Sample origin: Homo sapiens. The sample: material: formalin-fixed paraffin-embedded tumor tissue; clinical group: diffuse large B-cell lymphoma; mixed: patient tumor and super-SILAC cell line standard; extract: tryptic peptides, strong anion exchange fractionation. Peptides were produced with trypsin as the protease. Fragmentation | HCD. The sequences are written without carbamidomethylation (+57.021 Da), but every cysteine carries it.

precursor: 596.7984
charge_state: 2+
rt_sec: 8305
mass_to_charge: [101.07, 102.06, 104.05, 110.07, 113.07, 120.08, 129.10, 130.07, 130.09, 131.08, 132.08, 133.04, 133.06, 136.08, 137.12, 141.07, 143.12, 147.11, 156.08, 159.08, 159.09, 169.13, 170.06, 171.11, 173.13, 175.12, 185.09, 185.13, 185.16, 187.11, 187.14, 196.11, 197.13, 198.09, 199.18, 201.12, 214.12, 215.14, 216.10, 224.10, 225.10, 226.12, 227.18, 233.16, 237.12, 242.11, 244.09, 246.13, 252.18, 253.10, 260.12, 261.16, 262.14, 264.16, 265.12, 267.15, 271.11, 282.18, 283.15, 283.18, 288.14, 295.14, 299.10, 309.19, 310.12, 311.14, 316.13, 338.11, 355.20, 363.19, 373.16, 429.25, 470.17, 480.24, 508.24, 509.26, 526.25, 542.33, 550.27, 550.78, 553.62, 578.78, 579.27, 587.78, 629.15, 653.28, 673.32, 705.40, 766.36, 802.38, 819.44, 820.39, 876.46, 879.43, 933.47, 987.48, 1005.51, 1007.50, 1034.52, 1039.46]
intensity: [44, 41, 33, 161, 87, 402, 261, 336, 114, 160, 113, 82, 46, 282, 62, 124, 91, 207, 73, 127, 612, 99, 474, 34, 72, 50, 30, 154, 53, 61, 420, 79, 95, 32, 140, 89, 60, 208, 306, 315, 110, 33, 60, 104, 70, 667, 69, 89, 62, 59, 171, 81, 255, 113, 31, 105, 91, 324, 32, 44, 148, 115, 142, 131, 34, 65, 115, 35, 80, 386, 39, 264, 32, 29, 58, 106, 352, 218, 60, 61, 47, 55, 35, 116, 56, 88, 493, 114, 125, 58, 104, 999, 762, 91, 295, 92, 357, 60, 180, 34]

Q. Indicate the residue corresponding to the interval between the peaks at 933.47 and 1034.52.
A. The difference is 101.05, which corresponds to threonine (T), residue mass 101.05.

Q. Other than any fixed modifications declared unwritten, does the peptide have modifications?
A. No modification to report.

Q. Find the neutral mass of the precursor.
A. With 1.00728 as the proton mass, (m/z − 1.00728) × 2 = 1191.582 Da.

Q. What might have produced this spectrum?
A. GTTLFFYTDK, almost certain, 99%

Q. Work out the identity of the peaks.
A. 147.11 is y1 | 262.14 is y2 | 363.19 is y3 | 526.25 is y4 | 673.32 is y5 | 820.39 is y6 | 933.47 is y7 | 1034.52 is y8 | 159.08 is b2 | 260.12 is b3 | 129.10 is y1-H2O | 130.09 is y1-NH3 | 508.24 is y4-H2O | 802.38 is y6-H2O | 509.26 is y8-NH3²⁺ | 141.07 is b2-H2O | 242.11 is b3-H2O | 355.20 is b4-H2O | 131.08 is a2 | 120.08 is immonium F | 136.08 is immonium Y